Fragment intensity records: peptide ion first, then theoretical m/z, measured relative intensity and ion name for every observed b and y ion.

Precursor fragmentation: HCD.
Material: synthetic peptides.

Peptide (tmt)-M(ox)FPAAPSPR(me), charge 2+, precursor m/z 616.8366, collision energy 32
189.135	37	y1
286.187	26	y2
355.203	7	y7++
373.219	2	y3
377.206	72	b1
428.737	4	y8++
470.272	30	y4
524.274	46	b2
541.309	11	y5
612.346	11	y6
621.327	2	b3
692.364	14	b4
709.399	100	y7
763.401	39	b5
856.468	45	y8
947.486	14	b7
1044.539	2	b8

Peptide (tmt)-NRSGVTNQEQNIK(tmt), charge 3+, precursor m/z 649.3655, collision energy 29
250.661	3	b2++
344.213	3	b1
372.222	3	b5++
376.276	97	y1
422.746	12	b6++
479.767	21	b7++
489.360	38	y2
543.796	41	b8++
587.346	3	b3
603.403	65	y3
608.318	68	b9++
644.368	100	b4
672.347	38	b10++
729.368	38	b11++
731.461	44	y4
743.436	9	b5
785.910	12	b12++
844.484	6	b6
860.504	29	y5
958.527	18	b7
988.562	6	y6
1086.585	9	b8
1102.605	6	y7
1215.628	12	b9
1457.729	6	b11

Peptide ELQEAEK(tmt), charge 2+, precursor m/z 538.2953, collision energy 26
243.134	8	b2
371.193	15	b3
376.276	69	y1
417.232	35	y5++
500.235	11	b4
505.318	100	y2
571.272	8	b5
576.355	92	y3
705.398	82	y4
833.457	21	y5

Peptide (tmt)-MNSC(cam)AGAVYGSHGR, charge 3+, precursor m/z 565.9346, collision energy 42
175.119	41	y1
228.619	5	y4++
232.140	13	y2
257.130	6	y5++
338.662	15	y6++
361.211	22	b1
369.199	13	y3
456.231	15	y4
475.254	37	b2
513.253	75	y5
562.286	32	b3
676.316	100	y6
722.316	32	b4
775.385	25	y7
793.353	15	b5
846.422	9	y8
850.375	67	b6
903.443	22	y9
921.412	39	b7
974.480	10	y10

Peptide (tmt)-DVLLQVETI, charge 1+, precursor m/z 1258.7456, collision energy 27
345.197	8	b1
444.266	21	b2
557.350	48	b3
589.319	1	y5
670.434	72	b4
798.492	100	b5
815.487	1	y7
897.561	97	b6
914.556	1	y8
1026.603	77	b7
1127.651	46	b8

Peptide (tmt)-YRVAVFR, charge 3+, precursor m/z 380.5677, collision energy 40
175.119	100	y1
275.171	40	b2++
322.187	41	y2
324.705	10	b3++
360.224	28	b4++
374.235	5	y6++
393.234	35	b1
409.758	6	b5++
421.256	33	y3
492.293	73	y4
549.335	3	b2
591.361	35	y5
648.403	2	b3
719.440	7	b4
818.509	1	b5

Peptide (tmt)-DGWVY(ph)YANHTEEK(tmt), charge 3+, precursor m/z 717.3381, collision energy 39
345.197	57	b1
376.276	55	y1
402.219	23	b2
436.737	27	y5++
493.759	8	y6++
505.318	53	y2
529.277	3	y7++
588.298	65	b3
610.809	3	y8++
634.361	81	y3
687.366	92	b4
708.303	9	b9++
732.324	3	y9++
735.409	100	y4
758.827	3	b10++
872.468	13	y5
887.869	1	b12++
903.409	3	y12++
930.396	39	b5
986.510	8	y6
1057.548	4	y7
1093.459	16	b6
1164.496	12	b7
1220.611	2	y8
1278.539	14	b8

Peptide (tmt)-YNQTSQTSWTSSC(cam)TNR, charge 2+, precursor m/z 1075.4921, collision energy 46
175.119	78	y1
289.162	24	y2
390.210	17	y3
393.234	87	b1
507.276	100	b2
550.240	23	y4
635.335	75	b3
637.272	17	y5
724.304	31	y6
736.383	36	b4
823.415	43	b5
825.352	24	y7
951.473	33	b6
1052.521	16	b7
1139.553	12	b8
1199.511	14	y10

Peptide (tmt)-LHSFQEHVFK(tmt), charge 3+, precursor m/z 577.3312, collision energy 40
240.660	8	b2++
284.176	12	b3++
343.254	18	b1
357.710	3	b4++
376.276	38	y1
380.239	7	y4++
421.740	15	b5++
480.313	22	b2
486.261	13	b6++
523.344	100	y2
554.790	17	b7++
567.345	20	b3
582.324	2	y7++
622.413	54	y3
694.370	5	y9++
714.414	21	b4
759.471	10	y4
842.472	17	b5
888.514	3	y5
971.515	26	b6

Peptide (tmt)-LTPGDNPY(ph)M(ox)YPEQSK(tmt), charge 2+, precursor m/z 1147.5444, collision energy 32
343.254	48	b1
376.276	18	y1
444.302	100	b2
463.308	22	y2
541.355	1	b3
591.366	22	y3
598.376	5	b4
713.403	96	b5
720.409	4	y4
734.325	4	y9++
817.462	62	y5
827.446	48	b6
924.499	2	b7
925.897	14	y13++
976.421	5	y14++
980.525	17	y6
1127.560	4	y7
1167.528	3	b8
1314.564	3	b9
1467.643	13	y9
1477.627	4	b10
1581.686	12	y10
1696.713	1	y11
1703.723	1	b12
1850.787	7	y13
1951.835	1	y14

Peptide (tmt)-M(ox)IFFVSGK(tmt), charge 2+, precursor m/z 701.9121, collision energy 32
376.276	20	y1
377.206	62	b1
433.297	38	y2
490.290	47	b2
520.329	100	y3
619.398	69	y4
637.358	30	b3
766.466	75	y5
784.427	26	b4
883.495	16	b5
913.534	88	y6
970.527	7	b6
1026.619	50	y7

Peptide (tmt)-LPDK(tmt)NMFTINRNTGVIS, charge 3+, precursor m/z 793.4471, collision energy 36
106.050	3	y1
219.134	15	y2
343.254	100	b1
456.800	7	b4++
513.821	23	b5++
555.334	43	b3
579.341	21	b6++
652.875	16	b7++
703.399	20	b8++
746.416	4	y7
759.941	9	b9++
816.963	7	b10++
860.458	11	y8
895.013	2	b11++
912.504	30	y14++
952.035	4	b12++
970.017	2	y15++
973.543	5	y9
1002.559	6	b13++
1018.543	50	y16++
1031.069	9	b14++
1074.590	10	y10
1080.604	11	b15++
1221.659	7	y11
1352.699	2	y12
1466.742	2	y13